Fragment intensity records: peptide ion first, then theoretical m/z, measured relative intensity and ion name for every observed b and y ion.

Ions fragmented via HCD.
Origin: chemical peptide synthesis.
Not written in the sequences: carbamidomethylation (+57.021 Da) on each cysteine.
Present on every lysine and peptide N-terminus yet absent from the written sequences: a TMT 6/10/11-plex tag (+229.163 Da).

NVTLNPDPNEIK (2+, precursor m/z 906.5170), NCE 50
```text
mz[344.213]=100 [b1+]
mz[376.276]=22 [y1+]
mz[443.282]=38 [b2+]
mz[489.360]=8 [y2+]
mz[544.329]=30 [b3+]
mz[618.402]=2 [y3+]
mz[657.413]=5 [b4+]
mz[732.445]=2 [y4+]
mz[771.456]=3 [b5+]
mz[829.498]=5 [y5+]
```

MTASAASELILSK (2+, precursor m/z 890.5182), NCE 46
```text
mz[361.211]=100 [b1+]
mz[376.276]=44 [y1+]
mz[462.258]=80 [b2+]
mz[463.308]=50 [y2+]
mz[533.295]=64 [b3+]
mz[576.392]=33 [y3+]
mz[620.328]=94 [b4+]
mz[689.476]=13 [y4+]
mz[691.365]=70 [b5+]
mz[762.402]=54 [b6+]
mz[802.560]=6 [y5+]
mz[849.434]=41 [b7+]
mz[931.603]=2 [y6+]
mz[978.476]=48 [b8+]
mz[1018.635]=2 [y7+]
mz[1091.560]=13 [b9+]
mz[1204.645]=2 [b10+]
```

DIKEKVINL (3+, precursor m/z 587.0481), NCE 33
```text
mz[132.102]=4 [y1+]
mz[246.145]=32 [y2+]
mz[345.197]=100 [b1+]
mz[359.229]=8 [y3+]
mz[408.281]=20 [y5++]
mz[472.803]=68 [y6++]
mz[651.431]=32 [y7++]
mz[700.958]=28 [b6++]
mz[707.974]=72 [y8++]
mz[757.500]=28 [b7++]
mz[814.521]=8 [b8++]
mz[815.539]=16 [b3+]
mz[944.598]=8 [y6+]
```

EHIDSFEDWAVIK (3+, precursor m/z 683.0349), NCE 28
```text
mz[294.718]=1 [y3++]
mz[359.213]=1 [b1+]
mz[362.695]=5 [b4++]
mz[376.276]=40 [y1+]
mz[406.211]=7 [b5++]
mz[423.276]=2 [y5++]
mz[479.745]=4 [b6++]
mz[489.360]=79 [y2+]
mz[496.272]=4 [b2+]
mz[544.267]=16 [b7++]
mz[588.428]=62 [y3+]
mz[601.780]=100 [b8++]
mz[609.356]=4 [b3+]
mz[659.465]=39 [y4+]
mz[694.820]=35 [b9++]
mz[724.383]=6 [b4+]
mz[730.338]=57 [b10++]
mz[779.872]=7 [b11++]
mz[811.415]=3 [b5+]
mz[845.545]=6 [y5+]
mz[958.483]=3 [b6+]
mz[960.572]=4 [y6+]
mz[1087.526]=4 [b7+]
mz[1089.614]=1 [y7+]
mz[1202.553]=15 [b8+]
mz[1459.669]=1 [b10+]
```

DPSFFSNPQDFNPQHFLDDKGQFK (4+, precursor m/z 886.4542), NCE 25
```text
mz[345.197]=40 [b1+]
mz[533.345]=40 [y5++]
mz[590.858]=40 [y6++]
mz[640.024]=40 [y12+++]
mz[676.350]=20 [b4+]
mz[727.062]=20 [y14+++]
mz[778.448]=20 [y9++]
mz[840.441]=40 [y17+++]
mz[846.977]=20 [y10++]
mz[878.455]=20 [y18+++]
mz[959.533]=100 [y12++]
mz[1016.554]=20 [y13++]
mz[1024.494]=80 [b7+]
```

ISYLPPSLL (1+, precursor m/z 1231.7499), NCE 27
```text
mz[343.254]=4 [b1+]
mz[429.271]=1 [y4+]
mz[430.286]=3 [b2+]
mz[526.324]=54 [y5+]
mz[593.350]=22 [b3+]
mz[639.408]=2 [y6+]
mz[706.434]=100 [b4+]
mz[803.486]=6 [b5+]
mz[889.503]=2 [y8+]
mz[987.571]=3 [b7+]
mz[1100.655]=8 [b8+]
```

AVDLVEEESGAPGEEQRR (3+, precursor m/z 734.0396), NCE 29
```text
mz[175.119]=17 [y1+]
mz[230.143]=38 [y3++]
mz[294.664]=35 [y4++]
mz[301.207]=6 [b1+]
mz[400.276]=8 [b2+]
mz[436.223]=38 [y7++]
mz[471.741]=4 [y8++]
mz[500.252]=8 [y9++]
mz[515.303]=46 [b3+]
mz[543.768]=100 [y10++]
mz[608.289]=52 [y11++]
mz[628.387]=22 [b4+]
mz[672.811]=60 [y12++]
mz[727.455]=48 [b5+]
mz[843.408]=100 [y15++]
mz[856.498]=46 [b6+]
mz[871.438]=21 [y7+]
mz[900.922]=21 [y16++]
mz[950.456]=25 [y17++]
mz[985.540]=35 [b7+]
mz[1013.500]=44 [b17++]
mz[1114.583]=37 [b8+]
mz[1329.674]=17 [b11+]
mz[1612.790]=7 [b14+]
mz[1741.833]=5 [b15+]
```

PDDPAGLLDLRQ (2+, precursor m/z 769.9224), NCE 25
```text
mz[416.262]=100 [y3+]
mz[442.250]=40 [b2+]
mz[557.277]=100 [b3+]
mz[982.568]=60 [y9+]
mz[1123.583]=40 [b9+]
```

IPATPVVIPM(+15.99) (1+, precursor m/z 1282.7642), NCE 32
```text
mz[166.053]=1 [y1+]
mz[263.106]=17 [y2+]
mz[343.254]=55 [b1+]
mz[376.190]=3 [y3+]
mz[440.307]=3 [b2+]
mz[511.344]=16 [b3+]
mz[612.392]=65 [b4+]
mz[671.380]=2 [y6+]
mz[709.445]=1 [b5+]
mz[808.513]=41 [b6+]
mz[907.581]=100 [b7+]
mz[940.517]=4 [y9+]
mz[1020.665]=86 [b8+]
```

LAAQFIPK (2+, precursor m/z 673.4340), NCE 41
```text
mz[343.254]=35 [b1+]
mz[376.276]=16 [y1+]
mz[414.291]=33 [b2+]
mz[473.328]=100 [y2+]
mz[485.328]=27 [b3+]
mz[586.413]=8 [y3+]
mz[613.387]=53 [b4+]
mz[733.481]=6 [y4+]
mz[760.456]=33 [b5+]
mz[861.540]=1 [y5+]
mz[873.540]=9 [b6+]
mz[932.577]=1 [y6+]
mz[1003.614]=2 [y7+]
```

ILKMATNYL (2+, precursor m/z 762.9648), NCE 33
```text
mz[295.165]=6 [y2+]
mz[343.254]=19 [b1+]
mz[456.338]=9 [b2+]
mz[472.822]=18 [b4++]
mz[508.341]=33 [b5++]
mz[558.864]=34 [b6++]
mz[615.886]=100 [b7++]
mz[697.418]=84 [b8++]
mz[813.596]=4 [b3+]
mz[944.637]=4 [b4+]
mz[1015.674]=7 [b5+]
mz[1069.591]=7 [y7+]
mz[1182.675]=15 [y8+]
mz[1230.764]=3 [b7+]
```

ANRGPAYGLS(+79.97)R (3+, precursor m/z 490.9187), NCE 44
```text
mz[175.119]=85 [y1+]
mz[286.179]=74 [b3++]
mz[301.207]=79 [b1+]
mz[314.690]=17 [b4++]
mz[363.216]=10 [b5++]
mz[398.735]=61 [b6++]
mz[415.250]=100 [b2+]
mz[480.267]=43 [b7++]
mz[508.777]=88 [b8++]
mz[565.319]=13 [b9++]
mz[796.463]=5 [b6+]
mz[1016.547]=10 [b8+]
```

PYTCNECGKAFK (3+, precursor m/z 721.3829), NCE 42
```text
mz[327.223]=8 [b1+]
mz[376.276]=100 [y1+]
mz[476.323]=7 [y4++]
mz[490.286]=55 [b2+]
mz[504.834]=13 [y5++]
mz[523.344]=62 [y2+]
mz[584.849]=19 [y6++]
mz[591.334]=31 [b3+]
mz[594.381]=59 [y3+]
mz[649.371]=9 [y7++]
mz[706.392]=7 [y8++]
mz[751.365]=14 [b4+]
mz[784.884]=14 [b9++]
mz[786.407]=11 [y9++]
mz[820.402]=9 [b10++]
mz[836.931]=14 [y10++]
mz[865.408]=18 [b5+]
mz[893.936]=5 [b11++]
mz[918.463]=6 [y11++]
mz[951.639]=4 [y4+]
mz[994.450]=24 [b6+]
mz[1008.661]=11 [y5+]
mz[1154.481]=7 [b7+]
mz[1168.691]=10 [y6+]
mz[1211.502]=7 [b8+]
```